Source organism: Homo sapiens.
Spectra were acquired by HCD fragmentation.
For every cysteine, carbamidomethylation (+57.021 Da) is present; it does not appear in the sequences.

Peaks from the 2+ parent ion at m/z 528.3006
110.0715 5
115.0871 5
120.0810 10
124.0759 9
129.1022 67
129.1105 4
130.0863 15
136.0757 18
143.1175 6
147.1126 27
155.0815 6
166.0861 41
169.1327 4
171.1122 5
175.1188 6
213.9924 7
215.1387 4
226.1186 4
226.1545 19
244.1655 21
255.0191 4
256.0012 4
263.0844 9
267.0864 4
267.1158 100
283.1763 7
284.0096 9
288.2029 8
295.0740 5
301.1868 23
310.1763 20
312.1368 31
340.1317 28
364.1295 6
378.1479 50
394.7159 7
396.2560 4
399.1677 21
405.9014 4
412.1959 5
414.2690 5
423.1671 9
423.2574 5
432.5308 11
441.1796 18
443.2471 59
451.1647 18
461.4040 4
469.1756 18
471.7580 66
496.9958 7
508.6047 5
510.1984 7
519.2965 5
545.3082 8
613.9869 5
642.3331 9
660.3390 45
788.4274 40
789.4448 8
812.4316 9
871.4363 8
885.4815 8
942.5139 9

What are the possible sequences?
[Acetyl]-KPKDMLGPK
Certainty: 0.98

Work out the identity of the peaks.
y1-H2O at 129.10 | y1-NH3 at 130.09 | a1 at 143.12 | y1 at 147.11 | b1 at 171.11 | y2-H2O at 226.15 | y2 at 244.17 | y3-H2O at 283.18 | y3 at 301.19 | y7++ at 394.72 | b3 at 396.26 | y4 at 414.27 | y8++ at 443.25 | prec-H2O++ at 519.30 | y5 at 545.31 | b5 at 642.33 | y6 at 660.34 | y7 at 788.43 | b7 at 812.43 | y8 at 885.48

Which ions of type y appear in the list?
y1, y2, y3, y4, y5, y6, y7 and y8.

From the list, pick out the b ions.
b1, b3, b5 and b7.

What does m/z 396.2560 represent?
The signal at m/z 396.2560 is annotated b3: the first 3 residues (KPK), charge 1+.